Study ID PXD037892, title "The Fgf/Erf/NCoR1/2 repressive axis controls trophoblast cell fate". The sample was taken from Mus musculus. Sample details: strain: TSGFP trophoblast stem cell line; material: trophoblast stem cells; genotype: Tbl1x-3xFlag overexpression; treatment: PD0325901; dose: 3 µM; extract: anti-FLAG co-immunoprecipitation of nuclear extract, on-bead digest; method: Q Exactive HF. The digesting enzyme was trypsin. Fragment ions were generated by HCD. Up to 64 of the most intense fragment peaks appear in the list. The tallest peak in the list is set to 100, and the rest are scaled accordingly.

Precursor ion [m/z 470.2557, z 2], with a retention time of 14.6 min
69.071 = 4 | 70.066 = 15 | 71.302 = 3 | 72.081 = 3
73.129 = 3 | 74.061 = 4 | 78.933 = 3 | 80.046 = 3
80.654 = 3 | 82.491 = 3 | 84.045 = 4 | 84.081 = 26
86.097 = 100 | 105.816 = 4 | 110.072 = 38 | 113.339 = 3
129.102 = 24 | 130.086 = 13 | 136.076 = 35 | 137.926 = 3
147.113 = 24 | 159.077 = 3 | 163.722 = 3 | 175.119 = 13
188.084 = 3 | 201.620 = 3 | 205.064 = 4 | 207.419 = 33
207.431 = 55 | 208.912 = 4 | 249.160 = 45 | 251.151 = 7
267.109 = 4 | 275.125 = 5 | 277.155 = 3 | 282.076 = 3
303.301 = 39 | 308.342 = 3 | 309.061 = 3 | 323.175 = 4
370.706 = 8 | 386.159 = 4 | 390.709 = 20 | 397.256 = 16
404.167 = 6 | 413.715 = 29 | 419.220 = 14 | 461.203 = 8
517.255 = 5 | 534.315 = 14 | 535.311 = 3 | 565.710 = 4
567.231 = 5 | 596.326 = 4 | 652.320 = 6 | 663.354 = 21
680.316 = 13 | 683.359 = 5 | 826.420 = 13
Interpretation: IYEHHIK
Probability: 99%
Mods: none
Formula: C44H66N12O11
Calculated mass: 938.4974 Da
Precursor error: -0.6 ppm
Share of listed intensity explained: 62%
Backbone bonds with an ion: 6 of 6
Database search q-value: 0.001
Species: Mus musculus
Stretches of unproven order: none
Fragment annotation:
  84.045 immonium E-H2O
  84.081 immonium K-NH3
  86.097 immonium L/I
  110.072 immonium H
  129.102 y1-H2O
  130.086 y1-NH3
  136.076 immonium Y
  147.113 y1
  249.160 a2
  251.151 internal-HI
  267.109 internal-EH
  275.125 internal-HH
  277.155 b2
  323.175 y5-H2O^2+
  386.159 internal-EHH-H2O
  397.256 y3
  404.167 internal-EHH
  413.715 y6^2+
  517.255 internal-EHHI
  534.315 y4
  567.231 internal-YEHH
  652.320 a5
  663.354 y5
  680.316 b5
  826.420 y6